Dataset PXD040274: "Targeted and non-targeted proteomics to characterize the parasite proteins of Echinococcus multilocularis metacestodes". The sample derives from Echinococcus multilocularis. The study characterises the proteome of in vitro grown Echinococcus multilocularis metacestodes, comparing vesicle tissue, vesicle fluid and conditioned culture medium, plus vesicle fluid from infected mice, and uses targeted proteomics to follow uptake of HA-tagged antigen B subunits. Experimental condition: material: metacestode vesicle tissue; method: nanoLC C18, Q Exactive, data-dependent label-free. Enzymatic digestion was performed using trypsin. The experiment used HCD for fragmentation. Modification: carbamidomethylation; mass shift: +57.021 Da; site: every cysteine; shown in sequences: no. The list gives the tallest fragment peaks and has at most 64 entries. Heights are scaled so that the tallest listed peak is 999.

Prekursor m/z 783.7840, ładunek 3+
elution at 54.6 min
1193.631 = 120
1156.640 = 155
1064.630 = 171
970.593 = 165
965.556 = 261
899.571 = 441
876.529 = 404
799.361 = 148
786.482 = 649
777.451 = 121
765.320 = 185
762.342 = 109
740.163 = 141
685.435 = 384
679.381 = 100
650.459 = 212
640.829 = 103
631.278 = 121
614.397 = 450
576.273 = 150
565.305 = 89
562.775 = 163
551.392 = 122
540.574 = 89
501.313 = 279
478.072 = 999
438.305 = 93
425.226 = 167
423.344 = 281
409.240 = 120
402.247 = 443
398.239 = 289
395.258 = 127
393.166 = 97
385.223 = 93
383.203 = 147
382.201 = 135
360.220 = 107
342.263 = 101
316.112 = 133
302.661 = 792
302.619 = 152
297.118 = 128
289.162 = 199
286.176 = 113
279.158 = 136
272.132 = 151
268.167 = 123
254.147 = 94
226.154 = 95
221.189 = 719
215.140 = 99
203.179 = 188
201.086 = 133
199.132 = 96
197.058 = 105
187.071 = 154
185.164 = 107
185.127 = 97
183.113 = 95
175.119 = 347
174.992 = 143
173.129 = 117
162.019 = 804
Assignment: KPLVIVAEDVEGEALTALVLNR, 99%
Modifications: none
Theoretical neutral mass: 2348.3315 Da
Error: -0.6 ppm
Explained intensity: 36%
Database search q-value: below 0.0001
From protein: Heat shock protein 60 (EmuJ_001190900, A0A068XUP7)
Position in protein: 265-286
Organism: Echinococcus multilocularis
Fragment assignments: 175.12 is y1 | 289.16 is y2 | 402.25 is y3 | 501.31 is y4 | 614.40 is y5 | 685.44 is y6 | 786.48 is y7 | 899.57 is y8 | 970.59 is y9 | 226.15 is b2 | 438.31 is b4 | 551.39 is b5 | 650.46 is b6 | 965.56 is b9 | 1064.63 is b10 | 272.13 is y2-NH3 | 385.22 is y3-NH3 | 268.17 is internal ALT-H2O | 286.18 is internal ALT | 316.11 is internal AED